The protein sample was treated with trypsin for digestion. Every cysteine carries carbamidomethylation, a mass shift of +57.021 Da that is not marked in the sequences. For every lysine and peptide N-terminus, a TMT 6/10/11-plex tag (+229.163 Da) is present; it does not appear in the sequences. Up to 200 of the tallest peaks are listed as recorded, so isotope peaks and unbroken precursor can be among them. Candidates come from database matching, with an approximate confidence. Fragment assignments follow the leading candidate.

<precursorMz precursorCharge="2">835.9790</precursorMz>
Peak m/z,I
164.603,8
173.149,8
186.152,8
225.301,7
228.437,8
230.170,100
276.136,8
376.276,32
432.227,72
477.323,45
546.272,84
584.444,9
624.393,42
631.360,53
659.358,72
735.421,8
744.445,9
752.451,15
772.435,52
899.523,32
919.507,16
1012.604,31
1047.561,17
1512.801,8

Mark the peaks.
y1 = 376.276; y2 = 477.323; y3 = 624.393; y4 = 752.451; y5 = 899.523; y6 = 1012.604; b2 = 432.227; b3 = 546.272; b4 = 659.358; b5 = 772.435; b6 = 919.507; b7 = 1047.561; y4-NH3 = 735.421; a4 = 631.360; a5 = 744.445; internal-FQ = 276.136; intact tag = 230.170

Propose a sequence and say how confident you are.
SDNIIFQFTK, probability 0.99

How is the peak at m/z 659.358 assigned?
Assignment for m/z 659.358: b4, i.e. the first 4 residues (SDNI), charge 1+.

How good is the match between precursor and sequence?
The deviation from the calculated m/z of 835.9795 is -0.6 ppm.

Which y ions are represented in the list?
y1, y2, y3, y4, y5 and y6.

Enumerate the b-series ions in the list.
b2, b3, b4, b5, b6 and b7.